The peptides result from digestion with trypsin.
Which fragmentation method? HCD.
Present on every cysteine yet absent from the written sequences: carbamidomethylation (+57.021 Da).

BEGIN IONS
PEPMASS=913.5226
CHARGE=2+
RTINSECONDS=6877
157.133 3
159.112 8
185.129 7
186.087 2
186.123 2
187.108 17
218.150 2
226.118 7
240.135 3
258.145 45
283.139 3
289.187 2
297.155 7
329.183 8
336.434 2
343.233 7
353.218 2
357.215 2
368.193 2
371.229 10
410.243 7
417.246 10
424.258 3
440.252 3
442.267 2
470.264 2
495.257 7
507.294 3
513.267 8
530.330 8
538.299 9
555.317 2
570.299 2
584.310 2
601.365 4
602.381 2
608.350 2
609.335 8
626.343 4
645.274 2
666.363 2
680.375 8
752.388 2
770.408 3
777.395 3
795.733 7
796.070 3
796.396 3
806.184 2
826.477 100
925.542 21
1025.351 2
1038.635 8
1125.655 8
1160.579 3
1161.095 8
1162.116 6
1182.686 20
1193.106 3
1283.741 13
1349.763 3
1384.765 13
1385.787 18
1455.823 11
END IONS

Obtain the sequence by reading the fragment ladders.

The precursor sits at m/z 913.5226 with charge 2+, so the neutral mass is 1825.031 Da.

From the C-terminus, the y series, with water plus one proton (19.018) as its origin:
y2 218.150: +199.132 = a mass that would fit A + K
y3 289.187: +71.037 = A
y4 417.246: +128.059 = Q
y5 530.330: +113.084 = L/I
y6 601.365: +71.035 = A
y8 826.477: +225.112 = a mass that would fit P + Q
y9 925.542: +99.065 = V
y10 1038.635: +113.093 = L/I
y11 1125.655: +87.020 = S
y12 1182.686: +57.031 = G
y13 1283.741: +101.055 = T
y15 1455.823: +172.082 = a mass that would fit A + T
Gap between the last y ion and the whole peptide (MH+): 370.21 = a stretch that the mass alone does not identify

The b-ion series, read from the N-terminus, with a start of 1.007 (one proton):
b2 187.108: +186.101 = a mass that would fit S + V
b3 258.145: +71.037 = A
b4 371.229: +113.084 = L/I
b5 442.267: +71.038 = A

Given the precursor mass, the b ion at 442.267 and the y ion at 1283.741 break bonds that are 101.04 apart: T

That gives [186.101 Da]ALATTGSLV[225.112 Da]ALQA[199.132 Da]; these steps do not settle the rest. Leu and Ile weigh the same, so both are written L.

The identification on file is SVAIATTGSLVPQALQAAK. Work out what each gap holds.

186.101 = SV (calculated 186.100)
225.112 = PQ (calculated 225.111)
199.132 = AK (calculated 199.132)
The whole peptide comes to 1825.031 Da, against 1825.031 measured.

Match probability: 99%
Assigned peaks:
157.133 int AI-CO
159.112 a(2)
185.129 int AI
187.108 b(2)
218.150 y(2)
226.118 int PQ
240.135 b(3)-H2O
258.145 b(3)
289.187 y(3)
297.155 int PQA
343.233 a(4)
353.218 b(4)-H2O
357.215 int AIAT
371.229 b(4)
410.243 int PQAL
417.246 y(4)
424.258 b(5)-H2O
442.267 b(5)
530.330 y(5)
538.299 int PQALQ
601.365 y(6)
609.335 int PQALQA
626.343 b(7)-H2O
770.408 b(9)-H2O
826.477 y(8)
925.542 y(9)
1038.635 y(10)
1125.655 y(11)
1182.686 y(12)
1283.741 y(13)
1384.765 y(14)
1455.823 y(15)